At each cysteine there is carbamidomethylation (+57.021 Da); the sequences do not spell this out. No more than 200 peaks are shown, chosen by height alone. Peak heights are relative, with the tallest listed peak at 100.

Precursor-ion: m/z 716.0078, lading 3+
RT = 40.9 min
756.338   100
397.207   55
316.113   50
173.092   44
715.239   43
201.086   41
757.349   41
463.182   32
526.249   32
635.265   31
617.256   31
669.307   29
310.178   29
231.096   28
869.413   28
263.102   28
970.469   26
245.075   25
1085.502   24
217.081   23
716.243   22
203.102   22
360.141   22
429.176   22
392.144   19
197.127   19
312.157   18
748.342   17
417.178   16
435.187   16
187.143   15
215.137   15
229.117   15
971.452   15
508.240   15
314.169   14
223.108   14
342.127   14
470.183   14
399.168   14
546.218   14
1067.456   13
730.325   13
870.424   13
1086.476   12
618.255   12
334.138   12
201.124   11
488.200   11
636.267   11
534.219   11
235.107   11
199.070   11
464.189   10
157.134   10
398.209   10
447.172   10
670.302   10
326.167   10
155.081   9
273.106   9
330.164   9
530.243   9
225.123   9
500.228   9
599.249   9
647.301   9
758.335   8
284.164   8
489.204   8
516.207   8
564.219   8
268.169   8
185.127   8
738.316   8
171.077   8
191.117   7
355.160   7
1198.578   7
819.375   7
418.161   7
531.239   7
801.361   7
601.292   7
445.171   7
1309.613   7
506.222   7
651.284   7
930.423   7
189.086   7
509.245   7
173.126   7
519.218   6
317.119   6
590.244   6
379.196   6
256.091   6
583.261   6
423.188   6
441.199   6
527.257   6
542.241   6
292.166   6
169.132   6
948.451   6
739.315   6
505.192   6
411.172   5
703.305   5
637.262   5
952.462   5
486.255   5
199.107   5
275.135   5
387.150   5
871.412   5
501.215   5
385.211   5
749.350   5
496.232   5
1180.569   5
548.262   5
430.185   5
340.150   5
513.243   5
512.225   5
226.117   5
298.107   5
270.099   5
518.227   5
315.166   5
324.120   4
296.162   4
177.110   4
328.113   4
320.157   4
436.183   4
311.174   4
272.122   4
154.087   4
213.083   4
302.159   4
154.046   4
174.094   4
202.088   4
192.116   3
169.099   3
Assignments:
mz,ion
756.338,y6+
397.207,y3+
316.113,int(DEA)
173.092,b2+
463.182,int(AFDE)
526.249,y4+
635.265,b6+
617.256,b6-H2O+
669.307,y5+
310.178,y2+
869.413,y7+
970.469,y8+
1085.502,y9+
360.141,int(SE(+14.02)E)
392.144,int(FDE)
312.157,int(LDT-H2O)
748.342,b7+
417.178,b4-H2O+
435.187,b4+
508.240,y4-H2O+
314.169,int(EAI)
342.127,int(SE(+14.02)E-H2O)
546.218,b5-H2O+
618.255,b6-H2O+ 13C
334.138,int(AFD)
636.267,b6+ 13C
464.189,int(AFDE) 13C
398.209,y3+ 13C
447.172,int(SE(+14.02)ES)
155.081,b2-H2O+
330.164,int(LDT)
564.219,b5+
738.316,y6-H2O+
1198.578,y10+
819.375,b8+
1309.613,y11-H2O+
930.423,b9-H2O+
509.245,y4-H2O+ 13C
317.119,int(DEA) 13C
379.196,y3-H2O+
527.257,y4+ 13C
292.166,a3+
739.315,y6-H2O+ 13C
952.462,y8-H2O+
199.107,y3++
749.350,b7+ 13C
1180.569,y10-H2O+
320.157,b3+
174.094,b2+ 13C
Peptide call: TAFDEAIAELDTLSE(+14.02)ESYK
How sure: 0.90
Other possibilities: n/a
Precursor error: +0.7 ppm
Share of listed intensity explained: 48%
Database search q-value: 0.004
Source protein: 14-3-3 protein zeta/delta (Ywhaz, P63101)
Location: 194-212
Taxon: Mus musculus
Order not shown by the fragments: T1-A2, Y18-K19

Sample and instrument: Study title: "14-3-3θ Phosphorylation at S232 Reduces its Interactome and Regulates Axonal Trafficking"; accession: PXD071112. The sample under study is from Mus musculus. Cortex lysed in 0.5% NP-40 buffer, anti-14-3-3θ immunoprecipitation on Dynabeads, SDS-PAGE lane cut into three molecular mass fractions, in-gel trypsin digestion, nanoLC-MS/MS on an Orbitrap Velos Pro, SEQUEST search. Recorded for this sample: material: cerebral cortex; genotype: Cre control; sex: male; time: 3 months of age; extract: anti-14-3-3θ immunoprecipitation. Cleavage enzyme: trypsin. Fragmentation: HCD; instrument: LTQ Orbitrap Velos.